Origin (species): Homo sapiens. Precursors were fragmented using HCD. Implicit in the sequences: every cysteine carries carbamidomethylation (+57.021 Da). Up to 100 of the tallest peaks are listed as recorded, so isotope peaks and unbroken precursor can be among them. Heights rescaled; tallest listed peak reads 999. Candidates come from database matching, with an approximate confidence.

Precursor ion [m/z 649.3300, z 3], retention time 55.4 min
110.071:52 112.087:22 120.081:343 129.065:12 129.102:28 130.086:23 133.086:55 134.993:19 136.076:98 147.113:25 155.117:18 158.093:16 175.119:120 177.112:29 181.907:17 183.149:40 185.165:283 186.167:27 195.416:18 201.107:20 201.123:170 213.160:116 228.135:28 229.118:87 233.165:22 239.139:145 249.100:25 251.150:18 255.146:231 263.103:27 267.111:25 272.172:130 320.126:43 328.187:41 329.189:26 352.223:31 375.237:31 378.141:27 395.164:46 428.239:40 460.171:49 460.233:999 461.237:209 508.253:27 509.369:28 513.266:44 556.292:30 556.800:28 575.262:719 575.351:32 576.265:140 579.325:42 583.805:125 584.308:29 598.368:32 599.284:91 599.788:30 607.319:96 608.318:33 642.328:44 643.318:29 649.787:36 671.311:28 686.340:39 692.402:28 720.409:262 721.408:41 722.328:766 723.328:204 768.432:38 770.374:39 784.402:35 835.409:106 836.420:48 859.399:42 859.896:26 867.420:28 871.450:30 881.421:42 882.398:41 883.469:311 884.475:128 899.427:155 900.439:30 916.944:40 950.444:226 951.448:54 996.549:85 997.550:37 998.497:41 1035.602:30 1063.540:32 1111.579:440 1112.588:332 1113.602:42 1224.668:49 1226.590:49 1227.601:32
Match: IVQEHLYIDIFDGMPR - probable, 90%
Molecular formula: C89H136N22O25S
Explained intensity: 79%
Cleavages seen: 12 of 15
Residues whose order the peaks leave open: Q3-H5, G13-M14
Fragment matches:
- 175.119: y1
- 272.172: y2
- 460.233: y4
- 575.262: y5
- 722.328: y6
- 835.409: y7
- 950.444: y8
- 1226.590: y10
- 867.420: y14++
- 916.944: y15++
- 213.160: b2
- 607.319: b5
- 720.409: b6
- 883.469: b7
- 996.549: b8
- 1111.579: b9
- 556.292: b9++
- 1224.668: b10
- 158.093: y1-NH3
- 255.146: y2-NH3
- 185.165: a2
- 579.325: a5
- 201.123: internal ID-CO
- 228.135: internal VQ
- 229.118: internal ID
- 249.100: internal EH-H2O
- 251.150: internal HL
- 263.103: internal FD
- 267.111: internal EH
- 320.126: internal FDG
- 395.164: internal QEH
- 508.253: internal QEHL
- 110.071: imm(H)
- 112.087: imm(R-NH3)
- 120.081: imm(F)
- 136.076: imm(Y)
- 186.167: a2 13C
- 461.237: y4 13C
- 576.265: y5 13C
- 608.318: b5 13C
- 721.408: b6 13C
- 723.328: y6 13C
- 836.420: y7 13C
- 884.475: b7 13C
- 951.448: y8 13C
- 997.550: b8 13C
- 1112.588: b9 13C
- 1227.601: y10 13C